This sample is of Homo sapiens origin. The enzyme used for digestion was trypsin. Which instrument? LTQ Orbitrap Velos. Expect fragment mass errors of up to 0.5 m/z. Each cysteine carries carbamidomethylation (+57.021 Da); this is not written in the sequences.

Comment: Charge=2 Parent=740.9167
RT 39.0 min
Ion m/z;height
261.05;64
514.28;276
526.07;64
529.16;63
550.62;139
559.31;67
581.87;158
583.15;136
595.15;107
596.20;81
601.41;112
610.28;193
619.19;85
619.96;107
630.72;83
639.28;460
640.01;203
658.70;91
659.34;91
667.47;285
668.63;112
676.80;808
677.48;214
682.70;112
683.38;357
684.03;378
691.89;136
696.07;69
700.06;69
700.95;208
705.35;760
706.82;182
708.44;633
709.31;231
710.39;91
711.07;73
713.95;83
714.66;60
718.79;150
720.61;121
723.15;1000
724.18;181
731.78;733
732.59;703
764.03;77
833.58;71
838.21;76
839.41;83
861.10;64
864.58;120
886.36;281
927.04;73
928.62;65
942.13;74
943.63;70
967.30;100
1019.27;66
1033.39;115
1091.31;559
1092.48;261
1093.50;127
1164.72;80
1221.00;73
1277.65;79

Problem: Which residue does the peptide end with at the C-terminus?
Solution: Lysine, written K.

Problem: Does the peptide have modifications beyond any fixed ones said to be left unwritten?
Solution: Negative.

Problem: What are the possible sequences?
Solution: DRNKPFKFMLGK, 98%

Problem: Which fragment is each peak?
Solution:
- y6, 723.15
- precursor-18^2+, 731.78
- b10^2+, 639.28
- y11^2+, 683.38
- b7, 886.36
- b4, 514.28
- y6 isotope, 724.18
- a5, 583.15
- b8, 1033.39
- y5, 595.15
- y8, 967.30
- b9, 1164.72
- b10, 1277.65

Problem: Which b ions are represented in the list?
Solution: b4, b7, b8, b9 and b10.

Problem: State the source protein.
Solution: Peptidyl-prolyl cis-trans isomerase FKBP1A (FKBP1A, P62942), residues 42 to 53; number of other genes with the same peptide: 1.

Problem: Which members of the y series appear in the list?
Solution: y5, y6, y8 and y11.